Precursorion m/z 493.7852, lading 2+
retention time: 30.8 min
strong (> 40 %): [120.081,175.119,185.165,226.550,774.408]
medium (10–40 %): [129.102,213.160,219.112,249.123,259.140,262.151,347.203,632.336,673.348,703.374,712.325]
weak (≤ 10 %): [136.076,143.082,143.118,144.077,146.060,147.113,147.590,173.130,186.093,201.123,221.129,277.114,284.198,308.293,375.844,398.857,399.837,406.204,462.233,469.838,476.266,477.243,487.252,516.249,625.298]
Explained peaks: y1 +R = 175.119, y3 +AT = 347.203, y4 +D = 462.233, y6 +GL = 632.336, y7 +A = 703.374, y8 +A = 774.408, b2 +VI = 213.160, b3 +A = 284.198, y2-NH3 = 259.140, a2 = 185.165, int AA = 143.082
Suggested sequence: VIAAGLDATR
Chance of being right: 99%
PTMs: none
Formula: C42H75N13O14
Matched intensity: 50%
Bond coverage: 6 of 9
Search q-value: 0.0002
Source protein: CBS-domain-containing protein (FOMPIDRAFT_1024352, S8E6X9)
Precursor neutral mass: 985.556 Da
Order not fixed by the main ion series: V1-I2, G5-L6, A8-T9

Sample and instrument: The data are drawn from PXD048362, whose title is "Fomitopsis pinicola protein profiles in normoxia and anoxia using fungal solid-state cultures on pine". This one is from Fomitopsis pinicola. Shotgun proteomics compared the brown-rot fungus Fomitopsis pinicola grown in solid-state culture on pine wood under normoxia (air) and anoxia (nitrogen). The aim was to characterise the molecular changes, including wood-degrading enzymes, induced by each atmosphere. The protein sample was treated with trypsin for digestion. The mass spectrometer was Orbitrap Exploris 480.